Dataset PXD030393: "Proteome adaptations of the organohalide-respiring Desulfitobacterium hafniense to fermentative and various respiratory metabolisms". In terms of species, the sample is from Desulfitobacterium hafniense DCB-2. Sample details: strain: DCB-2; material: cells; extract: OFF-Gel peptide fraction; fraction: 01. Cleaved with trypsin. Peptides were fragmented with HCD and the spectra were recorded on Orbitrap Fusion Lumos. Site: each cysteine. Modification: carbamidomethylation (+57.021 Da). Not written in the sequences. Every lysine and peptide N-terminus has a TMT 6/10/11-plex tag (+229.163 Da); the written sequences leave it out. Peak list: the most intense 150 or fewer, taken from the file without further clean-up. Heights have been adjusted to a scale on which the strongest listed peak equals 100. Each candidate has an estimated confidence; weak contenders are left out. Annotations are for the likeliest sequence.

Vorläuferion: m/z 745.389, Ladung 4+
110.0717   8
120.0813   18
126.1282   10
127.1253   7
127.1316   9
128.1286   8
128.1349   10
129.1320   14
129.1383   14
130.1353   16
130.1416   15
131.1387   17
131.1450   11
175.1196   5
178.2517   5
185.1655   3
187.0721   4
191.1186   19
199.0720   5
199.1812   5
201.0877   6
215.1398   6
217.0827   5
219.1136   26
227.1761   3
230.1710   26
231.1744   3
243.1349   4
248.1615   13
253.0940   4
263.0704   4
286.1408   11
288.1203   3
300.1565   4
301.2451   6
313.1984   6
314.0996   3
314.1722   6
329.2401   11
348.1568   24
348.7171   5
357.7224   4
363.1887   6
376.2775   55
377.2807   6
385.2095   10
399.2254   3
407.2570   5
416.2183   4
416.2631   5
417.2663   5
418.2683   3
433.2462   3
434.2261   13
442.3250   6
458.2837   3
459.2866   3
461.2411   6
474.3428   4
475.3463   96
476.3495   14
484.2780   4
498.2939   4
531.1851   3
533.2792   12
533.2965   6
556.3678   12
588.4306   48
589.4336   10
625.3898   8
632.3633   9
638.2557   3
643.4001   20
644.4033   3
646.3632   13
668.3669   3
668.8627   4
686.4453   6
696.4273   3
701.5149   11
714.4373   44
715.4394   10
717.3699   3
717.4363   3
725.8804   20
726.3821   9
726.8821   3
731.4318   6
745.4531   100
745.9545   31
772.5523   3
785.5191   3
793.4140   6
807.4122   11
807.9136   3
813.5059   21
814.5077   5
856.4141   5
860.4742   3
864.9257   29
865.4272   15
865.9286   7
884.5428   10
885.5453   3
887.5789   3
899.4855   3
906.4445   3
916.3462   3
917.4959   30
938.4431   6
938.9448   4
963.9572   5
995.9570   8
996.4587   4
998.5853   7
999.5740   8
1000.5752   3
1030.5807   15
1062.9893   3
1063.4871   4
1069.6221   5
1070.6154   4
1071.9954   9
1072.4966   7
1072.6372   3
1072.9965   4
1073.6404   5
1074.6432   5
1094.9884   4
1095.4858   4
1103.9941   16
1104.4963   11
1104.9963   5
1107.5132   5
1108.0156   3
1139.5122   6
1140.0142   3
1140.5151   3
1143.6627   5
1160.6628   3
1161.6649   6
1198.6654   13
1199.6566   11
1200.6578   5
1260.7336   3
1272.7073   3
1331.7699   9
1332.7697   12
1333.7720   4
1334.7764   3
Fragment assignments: y1 +K = 376.2775, y2 +V = 475.3463, y3 +I = 588.4306, y4 +L = 701.5149, y5 +A = 772.5523, y6 +D = 887.5789, b1 +V = 329.2401, b2 +L = 442.3250, b3 +N = 556.3678, b4 +S = 643.4001, b5 +A = 714.4373, b6 +V = 813.5059, b7 +A = 884.5428, b8 +N = 998.5853, b9 +A = 1069.6221, b10 +E = 1198.6654, b11^2+ +H = 668.3669, b12^2+ +N[Deamidated] = 725.8804, b13^2+ +Y = 807.4122, b14^2+ +D = 864.9257, b15^2+ +M[Oxidation] = 938.4431, b16^2+ +D = 995.9570, b18^2+ +TD = 1103.9941, b19^2+ +A = 1139.5122, b4-18 = 625.3898, b5-18 = 696.4273, b12-17^2+ = 717.3699, b14-17^2+ = 856.4141, b18-18^2+ = 1094.9884, a1 = 301.2451, a5 = 686.4453, internal DA = 187.0721, internal DT-18 = 199.0720, internal LI-28 = 199.1812, internal AE = 201.0877, internal DT = 217.0827, internal LI = 227.1761, internal HN[Deamidated] = 253.0940, internal DM[Oxidation] = 263.0704, internal TDA = 288.1203, internal DAL = 300.1565, internal HN[Deamidated]YD = 531.1851, imm H = 110.0717, intact tag = 230.1710, reporter = 126.1282, reporter = 127.1253, reporter = 127.1316, reporter = 128.1286, reporter = 128.1349, reporter = 129.1320, reporter = 129.1383, reporter = 130.1353, reporter = 130.1416, reporter = 131.1387, reporter = 131.1450, intact tag iso1 = 231.1744, y1 iso1 = 377.2807, y2 iso1 = 476.3495, y3 iso1 = 589.4336, b4 iso1 = 644.4033, b11^2+ iso1 = 668.8627, b5 iso1 = 715.4394, b12^2+ iso1 = 726.3821, b12^2+ iso2 = 726.8821, b13^2+ iso1 = 807.9136, b6 iso1 = 814.5077, b14^2+ iso1 = 865.4272, b14^2+ iso2 = 865.9286, b7 iso1 = 885.5453, b15^2+ iso1 = 938.9448, b16^2+ iso1 = 996.4587, b18-18^2+ iso1 = 1095.4858, b18^2+ iso1 = 1104.4963, b18^2+ iso2 = 1104.9963, b19^2+ iso1 = 1140.0142, b19^2+ iso2 = 1140.5151
Possible sequences: {"VLNSAVANAEHN[Deamidated]YDM[Oxidation]DTDALIVK": "95%"}
Mods: deamidation on N12 and oxidation on M15
Calculated monoisotopic mass: 2977.5108 Da
Matched intensity: 58%
Bond coverage: 22 of 22
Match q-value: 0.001